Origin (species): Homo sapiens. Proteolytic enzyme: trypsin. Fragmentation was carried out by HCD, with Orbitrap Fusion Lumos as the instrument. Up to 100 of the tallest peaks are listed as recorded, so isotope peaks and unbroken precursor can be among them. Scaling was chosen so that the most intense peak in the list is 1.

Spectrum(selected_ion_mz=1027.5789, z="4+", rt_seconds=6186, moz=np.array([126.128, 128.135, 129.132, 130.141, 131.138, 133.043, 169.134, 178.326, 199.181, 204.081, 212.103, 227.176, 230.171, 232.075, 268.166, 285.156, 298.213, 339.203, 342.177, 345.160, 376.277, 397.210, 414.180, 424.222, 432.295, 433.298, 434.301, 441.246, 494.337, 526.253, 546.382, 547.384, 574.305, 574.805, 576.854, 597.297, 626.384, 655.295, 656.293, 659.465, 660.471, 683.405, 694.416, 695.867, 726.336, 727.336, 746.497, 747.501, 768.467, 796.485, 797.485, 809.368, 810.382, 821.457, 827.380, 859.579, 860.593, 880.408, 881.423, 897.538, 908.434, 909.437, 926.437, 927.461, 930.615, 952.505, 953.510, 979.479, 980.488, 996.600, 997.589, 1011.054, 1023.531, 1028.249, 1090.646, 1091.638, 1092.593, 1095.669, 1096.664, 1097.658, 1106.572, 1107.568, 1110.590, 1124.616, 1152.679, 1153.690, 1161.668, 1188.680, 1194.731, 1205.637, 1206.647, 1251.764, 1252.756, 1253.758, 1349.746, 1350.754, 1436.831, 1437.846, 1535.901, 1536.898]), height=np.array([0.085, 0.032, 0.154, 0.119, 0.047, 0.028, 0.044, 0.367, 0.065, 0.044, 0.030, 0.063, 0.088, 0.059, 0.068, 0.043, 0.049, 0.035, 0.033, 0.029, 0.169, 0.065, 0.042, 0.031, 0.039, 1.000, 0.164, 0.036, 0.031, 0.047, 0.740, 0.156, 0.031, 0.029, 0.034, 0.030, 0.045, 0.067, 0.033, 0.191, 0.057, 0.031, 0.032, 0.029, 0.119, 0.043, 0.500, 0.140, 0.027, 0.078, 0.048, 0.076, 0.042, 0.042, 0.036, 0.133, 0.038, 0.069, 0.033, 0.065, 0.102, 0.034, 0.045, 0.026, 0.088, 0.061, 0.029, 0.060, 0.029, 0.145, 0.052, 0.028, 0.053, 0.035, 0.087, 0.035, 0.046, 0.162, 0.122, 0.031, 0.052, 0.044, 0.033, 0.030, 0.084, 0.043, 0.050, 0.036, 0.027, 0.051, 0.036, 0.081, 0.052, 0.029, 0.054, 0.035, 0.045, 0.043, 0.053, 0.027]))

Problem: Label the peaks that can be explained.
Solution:
  376.277 y1 +K(tmt)
  433.298 y2 +G
  546.382 y3 +L
  659.465 y4 +I
  746.497 y5 +S
  859.579 y6 +I
  930.615 y7 +A
  1090.646 y8 +C(cam)
  1161.668 y9 +A
  1349.746 y11 +GM
  227.176 b2 +LI
  298.213 b3 +A
  494.337 b5 +PV
  694.416 b7 +AE
  952.505 b9 +EE
  1023.531 b10 +A
  1106.572 b11-H2O
  1205.637 b12-H2O
  199.181 a2
  204.081 internal AC(cam)-CO
  212.103 internal PN
  232.075 internal AC(cam)
  268.166 internal APV
  285.156 internal VGQ
  339.203 internal APVA
  342.177 internal GVGQ
  345.160 internal C(cam)AI
  397.210 internal PVAE
  526.253 internal PVAEE
  655.295 internal PVAEEE
  683.405 internal PNNK(tmt)
  796.485 internal PNNK(tmt)I
  897.538 internal PNNK(tmt)IT
  133.043 immonium C(cam)
  230.171 intact tag
  126.128 reporter
  128.135 reporter
  129.132 reporter
  130.141 reporter
  131.138 reporter
  434.301 y2+i
  547.384 y3+i
  656.293 internal PVAEEE+i
  660.471 y4+i
  747.501 y5+i
  797.485 internal PNNK(tmt)I+i
  953.510 b9+i
  1107.568 b11-H2O+i
  1206.647 b12-H2O+i
  1350.754 y11+i

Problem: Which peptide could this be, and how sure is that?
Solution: LIAPVAEEEATVPNNK(tmt)ITVVGVGQVGMAC(cam)AISILGK(tmt)
Assignment confidence: very strong, 99%

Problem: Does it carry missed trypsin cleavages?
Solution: Yes; the enzyme missed 1, after K16.